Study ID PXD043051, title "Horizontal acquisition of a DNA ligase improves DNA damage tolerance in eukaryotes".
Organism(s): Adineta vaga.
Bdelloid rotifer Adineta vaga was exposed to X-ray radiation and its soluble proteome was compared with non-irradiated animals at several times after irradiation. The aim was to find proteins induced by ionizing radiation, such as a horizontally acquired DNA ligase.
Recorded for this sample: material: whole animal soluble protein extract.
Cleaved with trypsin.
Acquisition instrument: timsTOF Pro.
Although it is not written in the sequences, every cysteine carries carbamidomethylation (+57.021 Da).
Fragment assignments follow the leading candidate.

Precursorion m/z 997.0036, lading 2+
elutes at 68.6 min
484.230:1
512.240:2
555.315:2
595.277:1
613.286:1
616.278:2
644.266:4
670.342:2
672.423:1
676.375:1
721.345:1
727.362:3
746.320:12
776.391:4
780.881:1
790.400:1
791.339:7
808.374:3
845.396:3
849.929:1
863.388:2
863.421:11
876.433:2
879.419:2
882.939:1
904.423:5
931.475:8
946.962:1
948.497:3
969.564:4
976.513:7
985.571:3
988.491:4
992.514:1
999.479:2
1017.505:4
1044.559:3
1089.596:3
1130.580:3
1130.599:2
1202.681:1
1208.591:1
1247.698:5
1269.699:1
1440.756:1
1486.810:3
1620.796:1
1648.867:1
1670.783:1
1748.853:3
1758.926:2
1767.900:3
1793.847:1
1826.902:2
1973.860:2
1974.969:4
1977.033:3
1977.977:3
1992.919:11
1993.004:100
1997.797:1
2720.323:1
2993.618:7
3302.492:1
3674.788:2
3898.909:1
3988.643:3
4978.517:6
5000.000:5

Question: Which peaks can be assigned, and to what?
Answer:
m/z 776.391: y_7
m/z 863.421: y_8 +S
m/z 976.513: y_9 +I
m/z 1089.596: y_10 +L
m/z 1202.681: y_11 +L
m/z 1486.810: y_13 +HF
m/z 882.939: y_15^2 +DY
m/z 644.266: b_5
m/z 791.339: b_6 +F
m/z 904.423: b_7 +L
m/z 1017.505: b_8 +L
m/z 1130.580: b_9 +I
m/z 845.396: y_8-H2O
m/z 931.475: y_16-H2O^2
m/z 999.479: b_8-H2O
m/z 616.278: a_5
m/z 876.433: a_7
m/z 988.491: parent-NH3^2
m/z 1993.004: parent

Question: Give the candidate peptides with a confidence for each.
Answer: {"LDDYHFLLISPTSQSTR": "99%"}